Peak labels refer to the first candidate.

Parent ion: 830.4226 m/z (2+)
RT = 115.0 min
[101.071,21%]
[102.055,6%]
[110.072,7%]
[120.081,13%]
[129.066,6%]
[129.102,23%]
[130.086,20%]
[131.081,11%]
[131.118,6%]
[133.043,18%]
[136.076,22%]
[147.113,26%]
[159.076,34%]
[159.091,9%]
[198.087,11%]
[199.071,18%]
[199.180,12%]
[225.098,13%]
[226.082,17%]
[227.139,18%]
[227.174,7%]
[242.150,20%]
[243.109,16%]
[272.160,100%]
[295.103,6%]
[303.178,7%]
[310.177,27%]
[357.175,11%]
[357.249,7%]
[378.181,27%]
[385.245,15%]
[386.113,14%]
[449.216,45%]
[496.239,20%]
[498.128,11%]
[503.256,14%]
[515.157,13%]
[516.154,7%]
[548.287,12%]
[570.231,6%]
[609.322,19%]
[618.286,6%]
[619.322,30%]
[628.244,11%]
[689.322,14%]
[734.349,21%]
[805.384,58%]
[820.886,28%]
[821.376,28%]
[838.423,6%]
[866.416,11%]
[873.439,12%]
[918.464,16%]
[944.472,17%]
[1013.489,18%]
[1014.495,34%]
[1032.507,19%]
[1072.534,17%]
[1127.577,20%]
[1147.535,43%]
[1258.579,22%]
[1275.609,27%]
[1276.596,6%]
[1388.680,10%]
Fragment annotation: y1 (147.11); y3 (378.18); y4 (449.22); y5 (548.29); y6 (619.32); y7 (734.35); y8 (805.38); y9 (918.46); y10 (1032.51); y11 (1147.54); y12 (1275.61); y13 (1388.68); b2 (159.08); b3 (272.16); b4 (385.25); y1-H2O (129.10); y1-NH3 (130.09); y10-H2O (1014.50); y12-NH3 (1258.58); b8-NH3 (838.42); a2 (131.08); a4 (357.25); int LL-CO (199.18); int LL (227.17); int LQ (242.15); int LQD (357.18); Imm-Q (101.07); Imm-C(cam) (133.04)
Suggested sequence: SALLQDNIADAVAC(cam)AK
P(correct): 99%
Modified residues: carbamidomethylation on C14
Precursor error: +0.5 ppm
Bonds covered: 13 of 15
Protein match: Lysozyme C (LYZ, P61626)
Taxon: Homo sapiens
Precursor neutral mass: 1658.831 Da
Termini: one end was not made by the enzyme

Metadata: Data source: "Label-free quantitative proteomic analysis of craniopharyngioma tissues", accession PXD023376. Derived from Homo sapiens. The sample: material: tumor tissue; clinical group: adamantinomatous craniopharyngioma. Proteins were cut into peptides with trypsin. How were the spectra acquired? On Q Exactive Plus, using HCD.